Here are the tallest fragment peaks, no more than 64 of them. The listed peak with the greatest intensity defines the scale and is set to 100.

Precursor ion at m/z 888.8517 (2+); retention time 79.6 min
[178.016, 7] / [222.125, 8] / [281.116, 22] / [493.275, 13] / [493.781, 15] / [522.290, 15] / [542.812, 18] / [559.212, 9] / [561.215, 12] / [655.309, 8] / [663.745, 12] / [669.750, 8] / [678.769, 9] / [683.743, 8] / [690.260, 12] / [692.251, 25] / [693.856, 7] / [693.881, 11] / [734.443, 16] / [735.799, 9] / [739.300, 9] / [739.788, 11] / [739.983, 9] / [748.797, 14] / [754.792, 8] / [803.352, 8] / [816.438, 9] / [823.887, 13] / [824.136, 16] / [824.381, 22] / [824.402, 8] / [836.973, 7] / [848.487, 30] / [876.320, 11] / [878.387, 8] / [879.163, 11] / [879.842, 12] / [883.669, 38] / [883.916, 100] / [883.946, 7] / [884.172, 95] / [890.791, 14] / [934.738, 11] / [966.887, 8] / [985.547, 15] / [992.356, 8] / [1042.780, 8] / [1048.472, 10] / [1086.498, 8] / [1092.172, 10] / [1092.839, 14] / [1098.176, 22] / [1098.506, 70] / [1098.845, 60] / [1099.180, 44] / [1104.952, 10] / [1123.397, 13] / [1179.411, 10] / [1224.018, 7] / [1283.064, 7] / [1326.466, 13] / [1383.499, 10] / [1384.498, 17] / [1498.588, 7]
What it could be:
1. KDDSDEGEDMGFGLFD (confident, 99%)
Mods: none | Formula: C74H105N17O32S | Calculated mass: 1775.6832 Da | Mass error: +3.2 ppm | Cleavages seen: 8 of 15 | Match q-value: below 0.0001 | Observed mass: 1775.689 Da | Order taken from the database: K1-D5, G7-E8, D9-M10, F15-D16
Assigned peaks:
y2: 281.12
b5: 561.22
y6: 655.31
b12++: 663.75
b13-NH3++: 683.74
b6: 690.26
b13++: 692.25
b14-H2O++: 739.79
b14++: 748.80
b8: 876.32
prec-H2O++: 879.84
b11: 1179.41
b12: 1326.47
b13: 1383.50

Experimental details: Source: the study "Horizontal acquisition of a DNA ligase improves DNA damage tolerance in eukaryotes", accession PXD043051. Species sampled: Adineta vaga. The sample: material: whole animal soluble protein extract. Digestion was done with trypsin. For these measurements the instrument was timsTOF Pro.